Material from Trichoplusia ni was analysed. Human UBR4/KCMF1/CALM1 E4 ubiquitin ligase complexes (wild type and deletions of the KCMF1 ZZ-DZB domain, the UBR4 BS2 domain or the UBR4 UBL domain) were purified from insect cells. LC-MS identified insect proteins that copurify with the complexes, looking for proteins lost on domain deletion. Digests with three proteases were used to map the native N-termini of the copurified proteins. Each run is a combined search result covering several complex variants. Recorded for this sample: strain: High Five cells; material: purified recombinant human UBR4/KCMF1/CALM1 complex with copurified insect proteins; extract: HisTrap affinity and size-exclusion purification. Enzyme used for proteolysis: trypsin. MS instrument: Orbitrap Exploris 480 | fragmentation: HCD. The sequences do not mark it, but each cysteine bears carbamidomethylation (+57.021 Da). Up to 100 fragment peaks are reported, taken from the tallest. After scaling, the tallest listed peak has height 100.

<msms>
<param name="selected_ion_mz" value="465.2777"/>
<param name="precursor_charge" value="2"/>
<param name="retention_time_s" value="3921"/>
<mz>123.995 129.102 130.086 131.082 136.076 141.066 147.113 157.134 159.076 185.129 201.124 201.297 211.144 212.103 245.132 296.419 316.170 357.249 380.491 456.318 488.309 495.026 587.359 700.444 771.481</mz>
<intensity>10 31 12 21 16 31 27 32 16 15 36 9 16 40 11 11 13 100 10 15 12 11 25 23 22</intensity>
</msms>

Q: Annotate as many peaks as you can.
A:
- 147.113: y1
- 357.249: y3
- 456.318: y4
- 587.359: y5
- 700.444: y6
- 771.481: y7
- 159.076: b2
- 129.102: y1-H2O
- 130.086: y1-NH3
- 141.066: b2-H2O
- 212.103: b3-H2O
- 131.082: a2
- 157.134: AI-CO internal
- 185.129: AI internal
- 211.144: PL internal
- 245.132: IM internal
- 316.170: AIM internal

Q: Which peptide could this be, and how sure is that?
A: GTAIMVPLK (almost certain, 99%)

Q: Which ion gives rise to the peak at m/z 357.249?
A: Assignment for m/z 357.249: y3, i.e. the last 3 residues (PLK), charge 1+.

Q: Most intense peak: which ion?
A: m/z 357.249 corresponds to y3, i.e. the last 3 residues (PLK), charge 1+.